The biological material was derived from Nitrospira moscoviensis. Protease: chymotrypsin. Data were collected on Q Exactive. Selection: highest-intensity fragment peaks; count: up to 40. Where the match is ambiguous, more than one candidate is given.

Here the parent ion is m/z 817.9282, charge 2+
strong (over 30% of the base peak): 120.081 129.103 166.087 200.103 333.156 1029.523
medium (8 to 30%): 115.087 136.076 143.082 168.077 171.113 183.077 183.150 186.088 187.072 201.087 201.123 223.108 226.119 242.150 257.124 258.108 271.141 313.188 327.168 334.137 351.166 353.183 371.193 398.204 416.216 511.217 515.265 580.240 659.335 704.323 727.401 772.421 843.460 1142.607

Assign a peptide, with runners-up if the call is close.
- GSVTAKDIAEGLAAQGF	firm, 99%

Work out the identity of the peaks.
* 115.087 = internal AA-CO
* 120.081 = imm. F
* 143.082 = internal AA
* 166.087 = y1
* 171.113 = internal GL
* 183.077 = internal AE-H2O
* 186.088 = internal QG
* 187.072 = internal EG
* 200.103 = internal AQ
* 201.087 = internal AE
* 201.123 = internal VT
* 223.108 = y2
* 226.119 = b3-H2O
* 242.150 = internal GLA
* 257.124 = internal AQG
* 258.108 = internal AEG
* 271.141 = internal AAQ
* 313.188 = internal GLAA
* 327.168 = b4-H2O
* 333.156 = y3-H2O
* 334.137 = y3-NH3
* 351.166 = y3
* 371.193 = internal IAEG
* 398.204 = b5-H2O
* 416.216 = b5
* 515.265 = b11²⁺
* 659.335 = b7
* 772.421 = b8
* 843.460 = b9
* 1029.523 = b11
* 1142.607 = b12

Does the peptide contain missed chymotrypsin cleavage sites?
The missed-cleavage count is 1, with no cut after L12.